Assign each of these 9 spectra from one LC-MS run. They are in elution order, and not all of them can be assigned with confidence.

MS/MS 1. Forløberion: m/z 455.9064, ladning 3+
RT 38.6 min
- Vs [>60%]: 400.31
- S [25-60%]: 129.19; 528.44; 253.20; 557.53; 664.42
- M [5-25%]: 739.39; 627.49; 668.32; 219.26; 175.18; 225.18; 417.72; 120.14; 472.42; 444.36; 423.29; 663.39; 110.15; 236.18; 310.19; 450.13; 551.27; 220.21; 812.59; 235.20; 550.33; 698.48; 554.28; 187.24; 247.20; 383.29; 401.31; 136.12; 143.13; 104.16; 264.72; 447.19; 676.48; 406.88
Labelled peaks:
175.18 y1
400.31 y3
528.44 y4
264.72 y4²⁺
627.49 y5
698.48 y6
812.59 y7
406.88 y7²⁺
472.42 y8²⁺
557.53 y10²⁺
253.20 b2
310.19 b3
423.29 b4
554.28 b5
668.32 b6
739.39 b7
383.29 y3-NH3
235.20 b2-H2O
225.18 a2
450.13 p-H2O³⁺
104.16 immonium M
110.15 immonium H
401.31 y3 isotope
Shortlist:
  DHGLMNAVKPQR (99%)
Mods: none; Theoretical neutral mass: 1364.6983 Da; Cleavages seen: 9 of 11; Order not fixed by the main ion series: D1-H2, P10-Q11

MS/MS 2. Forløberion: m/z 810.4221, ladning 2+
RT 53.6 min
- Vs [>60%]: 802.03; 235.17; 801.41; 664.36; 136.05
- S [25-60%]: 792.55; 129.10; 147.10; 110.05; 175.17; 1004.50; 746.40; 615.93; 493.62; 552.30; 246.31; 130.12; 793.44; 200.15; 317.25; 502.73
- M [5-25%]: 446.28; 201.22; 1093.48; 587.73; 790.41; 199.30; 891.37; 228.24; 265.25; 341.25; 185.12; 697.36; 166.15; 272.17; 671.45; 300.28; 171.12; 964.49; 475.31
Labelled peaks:
147.10 y1
246.31 y2
317.25 y3
446.28 y4
790.41 b6
891.37 b7
1004.50 b8
502.73 b8²⁺
552.30 b9²⁺
228.24 y2-H2O
300.28 y3-NH3
129.10 a1
801.41 p-H2O²⁺
Shortlist:
  RFNEQDTLVAEAVK (99%)
Mods: none; Theoretical neutral mass: 1618.8315 Da; Cleavages seen: 8 of 13; Order not fixed by the main ion series: R1-D6

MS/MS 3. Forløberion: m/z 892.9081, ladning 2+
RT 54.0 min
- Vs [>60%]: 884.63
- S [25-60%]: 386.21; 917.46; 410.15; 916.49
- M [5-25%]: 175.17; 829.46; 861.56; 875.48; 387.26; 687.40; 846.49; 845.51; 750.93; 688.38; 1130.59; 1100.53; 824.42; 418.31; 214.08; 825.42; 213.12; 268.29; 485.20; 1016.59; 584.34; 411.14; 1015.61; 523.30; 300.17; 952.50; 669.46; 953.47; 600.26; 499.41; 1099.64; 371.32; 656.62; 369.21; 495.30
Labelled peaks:
175.17 y1
418.31 y4
1016.59 y9
410.15 b3
523.30 b4
300.17 y3-NH3
495.30 a4
Shortlist:
  FM(ox)DLVFQHM(ox)ADTAAR (90%)
Mods: oxidation on M2 and oxidation on M9; Theoretical neutral mass: 1783.8022 Da; Cleavages seen: 5 of 14; Order not fixed by the main ion series: F1-D3, V5-F6, Q7-D11, T12-A14

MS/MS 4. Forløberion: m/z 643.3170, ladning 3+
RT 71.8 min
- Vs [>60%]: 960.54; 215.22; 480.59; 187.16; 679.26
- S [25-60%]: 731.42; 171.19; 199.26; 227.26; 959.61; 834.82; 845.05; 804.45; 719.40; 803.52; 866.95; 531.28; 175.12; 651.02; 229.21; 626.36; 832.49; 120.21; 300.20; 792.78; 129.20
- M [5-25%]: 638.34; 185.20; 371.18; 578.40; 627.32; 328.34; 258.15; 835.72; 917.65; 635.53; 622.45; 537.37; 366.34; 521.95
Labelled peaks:
175.12 y1
185.20 y3²⁺
537.37 y10²⁺
651.02 y13²⁺
187.16 b2
258.15 b3
578.40 b13²⁺
Shortlist:
  GEAVVGDVAGSGRVSM(ox)AHGR (90%)
Mods: oxidation on M16; Theoretical neutral mass: 1926.9330 Da; Cleavages seen: 7 of 19; Order not fixed by the main ion series: G1-E2, V4-D7, V8-G10, S11-R13, V14-A17, H18-G19

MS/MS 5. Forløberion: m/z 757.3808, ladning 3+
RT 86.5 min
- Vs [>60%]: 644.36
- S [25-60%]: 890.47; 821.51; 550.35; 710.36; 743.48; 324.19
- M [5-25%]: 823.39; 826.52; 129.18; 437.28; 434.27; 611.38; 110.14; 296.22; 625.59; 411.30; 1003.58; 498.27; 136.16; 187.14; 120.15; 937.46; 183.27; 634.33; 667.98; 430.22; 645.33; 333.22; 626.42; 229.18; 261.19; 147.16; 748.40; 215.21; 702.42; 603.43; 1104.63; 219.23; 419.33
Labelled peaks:
147.16 y1
333.22 y3
434.27 y4
644.36 y6
743.48 y7
890.47 y8
1003.58 y9
1104.63 y10
324.19 b2
437.28 b3
219.23 b3²⁺
550.35 b4
710.36 b5
823.39 b6
937.46 b7
634.33 b10²⁺
129.18 y1-H2O
419.33 b3-H2O
296.22 a2
110.14 immonium H
645.33 y6 isotope
Shortlist:
  HWLLC(cam)INNDTIM(ox)VPLTGEK (99%)
Mods: carbamidomethylation on C5 and oxidation on M12; Theoretical neutral mass: 2269.1235 Da; Cleavages seen: 14 of 18; Species: Salmonella phage; Order not fixed by the main ion series: H1-W2, N8-D9, P14-L15, G17-E18

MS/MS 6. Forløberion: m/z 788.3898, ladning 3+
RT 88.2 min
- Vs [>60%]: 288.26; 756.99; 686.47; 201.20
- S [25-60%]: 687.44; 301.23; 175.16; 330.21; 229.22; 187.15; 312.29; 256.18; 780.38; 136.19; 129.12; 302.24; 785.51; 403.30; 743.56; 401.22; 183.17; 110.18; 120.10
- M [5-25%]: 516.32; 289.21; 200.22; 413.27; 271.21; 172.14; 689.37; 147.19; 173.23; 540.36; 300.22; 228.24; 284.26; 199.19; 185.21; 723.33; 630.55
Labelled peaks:
175.16 y1
288.26 y2
403.30 y3
516.32 y4
686.47 y6
785.51 y7
229.22 b2
330.21 b3
271.21 y2-NH3
540.36 b5-H2O
201.20 a2
Shortlist:
  EVTLDALNAM(ox)GEGNM(ox)VGLLDIR (90%)
Mods: oxidation on M10 and oxidation on M15; Theoretical neutral mass: 2362.1508 Da; Cleavages seen: 8 of 21; Order not fixed by the main ion series: E1-V2, L4-M15, G17-L18

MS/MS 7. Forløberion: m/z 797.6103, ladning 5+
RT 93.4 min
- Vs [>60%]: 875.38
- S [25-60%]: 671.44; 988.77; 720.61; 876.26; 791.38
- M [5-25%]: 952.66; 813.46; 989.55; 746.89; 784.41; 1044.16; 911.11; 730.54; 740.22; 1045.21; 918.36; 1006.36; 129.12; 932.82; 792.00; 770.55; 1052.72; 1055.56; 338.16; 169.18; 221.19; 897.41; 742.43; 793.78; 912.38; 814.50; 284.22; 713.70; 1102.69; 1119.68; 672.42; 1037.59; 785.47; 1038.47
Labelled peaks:
671.44 y7
742.43 y8
813.46 y9
912.38 y10
740.22 y14²⁺
988.77 y19²⁺
1052.72 y20²⁺
791.38 y23³⁺
1006.36 y29³⁺
1119.68 y33³⁺
784.41 b7
897.41 b8
1055.56 b10
1037.59 b10-H2O
221.19 a2
672.42 y7 isotope
785.47 b7 isotope
814.50 y9 isotope
Shortlist:
  TFLEHGVLASLNTDDPAVQGVDIIHEYHVAAPAAGLSR (90%)
Mods: none; Theoretical neutral mass: 3983.0177 Da; Cleavages seen: 13 of 37; Order not fixed by the main ion series: T1-H5, G6-V7, L11-D15, P16-V18, G20-I24, H25-H28, P32-R38

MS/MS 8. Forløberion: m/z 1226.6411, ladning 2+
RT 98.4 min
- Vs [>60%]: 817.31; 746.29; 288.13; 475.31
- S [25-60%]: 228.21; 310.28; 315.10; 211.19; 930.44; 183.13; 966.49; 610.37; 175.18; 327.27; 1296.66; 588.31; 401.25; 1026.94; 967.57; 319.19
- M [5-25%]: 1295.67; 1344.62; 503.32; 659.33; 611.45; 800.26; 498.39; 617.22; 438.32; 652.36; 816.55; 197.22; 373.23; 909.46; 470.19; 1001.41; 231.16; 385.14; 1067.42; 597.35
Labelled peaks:
175.18 y1
909.46 y8
966.49 y9
1295.67 y12
231.16 b2
498.39 b5
373.23 a4
470.19 a5
288.13 b3 or y2
401.25 b4 or y3
967.57 y9 isotope
Shortlist:
  VMGLPIVQGDFPMTGPGPQELIR (90%)
Mods: none; Theoretical neutral mass: 2451.2654 Da; Cleavages seen: 6 of 22; Species: Salmonella phage; Order not fixed by the main ion series: V1-M2, G3-P5, I6-F11, P12-T14, P16-I22

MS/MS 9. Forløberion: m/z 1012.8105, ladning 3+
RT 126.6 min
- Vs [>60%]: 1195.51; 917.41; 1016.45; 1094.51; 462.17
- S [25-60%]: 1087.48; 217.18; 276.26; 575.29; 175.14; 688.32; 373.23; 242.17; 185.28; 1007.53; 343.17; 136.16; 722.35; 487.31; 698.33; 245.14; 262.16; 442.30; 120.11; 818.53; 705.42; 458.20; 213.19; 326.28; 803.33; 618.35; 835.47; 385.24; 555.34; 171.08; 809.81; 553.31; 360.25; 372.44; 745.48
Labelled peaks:
175.14 y1
360.25 y4
803.33 y8
917.41 y9
1016.45 y10
1087.48 y11
745.48 b7
809.81 b14²⁺
385.24 b4-H2O
120.11 immonium F
Shortlist:
  LSSDPMNVIDWVNM(ox)FALAVNEENAAGGR (75%)
  LSSDPM(ox)NVIDWVNMFALAVNEENAAGGR (10%)

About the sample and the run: Organism: Salmonella phage SPN3US. Recorded for this sample: material: cells; medium: M9CA medium with glucose. Proteolytic enzyme: trypsin. The measurements were made on Orbitrap Fusion Lumos. Fragment m/z values are accurate only to about 0.5.